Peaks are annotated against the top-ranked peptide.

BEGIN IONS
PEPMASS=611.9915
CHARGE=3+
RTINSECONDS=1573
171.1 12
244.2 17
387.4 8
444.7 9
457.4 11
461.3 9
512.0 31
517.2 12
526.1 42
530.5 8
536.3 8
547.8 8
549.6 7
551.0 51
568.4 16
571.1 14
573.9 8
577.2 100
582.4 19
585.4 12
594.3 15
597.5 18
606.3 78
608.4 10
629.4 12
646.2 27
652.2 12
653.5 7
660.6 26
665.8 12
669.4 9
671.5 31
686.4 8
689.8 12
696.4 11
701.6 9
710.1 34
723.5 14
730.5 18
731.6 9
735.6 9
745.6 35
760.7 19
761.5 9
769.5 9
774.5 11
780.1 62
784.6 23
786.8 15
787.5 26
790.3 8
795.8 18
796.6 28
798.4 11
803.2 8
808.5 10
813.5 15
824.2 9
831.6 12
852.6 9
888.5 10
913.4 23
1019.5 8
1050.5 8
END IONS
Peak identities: y2 244.2, y7 671.5, y8 784.6, y9++ 461.3, y14+++ 536.3, b5 669.4, b6 798.4, b7 913.4, b7++ 457.4, b8 1050.5, b8++ 526.1, b9++ 582.4, b11++ 660.6, b12++ 710.1, b13++ 745.6, y7-H2O 653.5, y10-NH3 1019.5, p-H2O+++ 606.3
Peptide: LDRFHEDHLGVVATPK [99%]
Molecular formula: C82H128N24O24 | Theoretical neutral mass: 1832.9533 Da | Precursor mass error: -0.4 ppm | Backbone bonds with an ion: 10 of 15 | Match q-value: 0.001 | Neutral mass: 1832.953 Da | Stretches of unproven order: L1-D2, R3-H5, G10-V11, P15-K16

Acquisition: Conditions of this sample: run type: fraction series; organism: Candidatus Nanohaloarchaeum antarcticus with Halorubrum lacusprofundi (enrichment co-culture); material: cells (whole cell protein extract); extract: SDS-PAGE gel slice, in-gel trypsin digest; fraction: gel slice below 52 kDa. Proteolysis was carried out with trypsin. Recorded on Orbitrap Fusion Lumos. Fragment m/z values are accurate only to about 0.5.